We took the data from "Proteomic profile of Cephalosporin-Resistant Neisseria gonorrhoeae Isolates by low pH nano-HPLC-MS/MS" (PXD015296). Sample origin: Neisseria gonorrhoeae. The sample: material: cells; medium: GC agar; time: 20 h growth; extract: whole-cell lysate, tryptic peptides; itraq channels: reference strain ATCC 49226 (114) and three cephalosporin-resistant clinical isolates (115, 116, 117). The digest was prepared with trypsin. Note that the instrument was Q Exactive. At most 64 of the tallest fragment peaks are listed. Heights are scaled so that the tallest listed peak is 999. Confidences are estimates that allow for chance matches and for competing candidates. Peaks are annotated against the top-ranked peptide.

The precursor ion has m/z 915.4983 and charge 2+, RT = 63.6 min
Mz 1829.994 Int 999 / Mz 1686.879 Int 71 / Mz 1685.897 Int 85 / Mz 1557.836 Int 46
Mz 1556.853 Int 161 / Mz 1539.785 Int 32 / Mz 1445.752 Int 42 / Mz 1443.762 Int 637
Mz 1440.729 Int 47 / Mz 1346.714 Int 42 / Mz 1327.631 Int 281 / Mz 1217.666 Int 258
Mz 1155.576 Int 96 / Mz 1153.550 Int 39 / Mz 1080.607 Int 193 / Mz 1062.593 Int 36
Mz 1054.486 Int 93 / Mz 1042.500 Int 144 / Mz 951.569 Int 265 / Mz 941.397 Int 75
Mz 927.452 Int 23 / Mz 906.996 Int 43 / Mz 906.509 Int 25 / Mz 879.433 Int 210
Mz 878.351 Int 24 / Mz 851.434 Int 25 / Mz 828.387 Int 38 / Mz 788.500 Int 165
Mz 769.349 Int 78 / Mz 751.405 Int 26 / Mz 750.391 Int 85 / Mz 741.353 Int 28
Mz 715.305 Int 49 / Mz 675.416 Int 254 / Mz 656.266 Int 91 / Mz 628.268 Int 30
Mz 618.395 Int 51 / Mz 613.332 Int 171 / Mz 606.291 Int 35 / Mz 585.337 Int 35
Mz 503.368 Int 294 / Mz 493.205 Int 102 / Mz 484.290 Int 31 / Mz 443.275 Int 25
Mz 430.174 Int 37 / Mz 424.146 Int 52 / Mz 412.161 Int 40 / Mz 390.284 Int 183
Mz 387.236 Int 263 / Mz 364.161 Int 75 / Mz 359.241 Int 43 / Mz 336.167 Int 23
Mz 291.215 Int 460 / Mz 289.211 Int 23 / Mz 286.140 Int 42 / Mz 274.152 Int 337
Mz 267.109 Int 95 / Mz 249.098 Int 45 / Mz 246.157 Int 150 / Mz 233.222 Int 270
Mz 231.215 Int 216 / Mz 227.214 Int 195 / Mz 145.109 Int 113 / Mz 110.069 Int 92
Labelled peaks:
291.215  y1 +K[+144.1021]
390.284  y2 +V
503.368  y3 +L
618.395  y4 +D
675.416  y5 +G
788.500  y6 +L
951.569  y7 +Y
1080.607  y8 +E
1217.666  y9 +H
1346.714  y10 +E
1443.762  y11 +P
1556.853  y12 +L
274.152  b1 +[+144.1021]-E
387.236  b2 +L
484.290  b3 +P
613.332  b4 +E
750.391  b5 +H
879.433  b6 +E
1042.500  b7 +Y
1155.576  b8 +L
1327.631  b10 +GD
1539.785  b12 +LV
1062.593  y8-H2O
246.157  a1
359.241  a2
585.337  a4
851.434  a6
1829.994  prec
249.098  internal-EH-H2O
267.109  internal-EH
286.140  internal-LGD
364.161  internal-PEH
412.161  internal-HEY-H2O
430.174  internal-HEY
493.205  internal-PEHE
656.266  internal-PEHEY
769.349  internal-PEHEYL
110.069  immonium H
145.109  whole tag
Match: [+144.1021]-ELPEHEYLGDLVK[+144.1021]
Confidence: secure
Close rivals: none found
Mods: an iTRAQ 4-plex tag on the N-terminus and an iTRAQ 4-plex tag on K13 | Calculated mass: 1828.9814 Da | Precursor error: +0.3 ppm | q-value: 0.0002 | Measured neutral mass: 1828.982 Da | Residues whose order the peaks leave open: none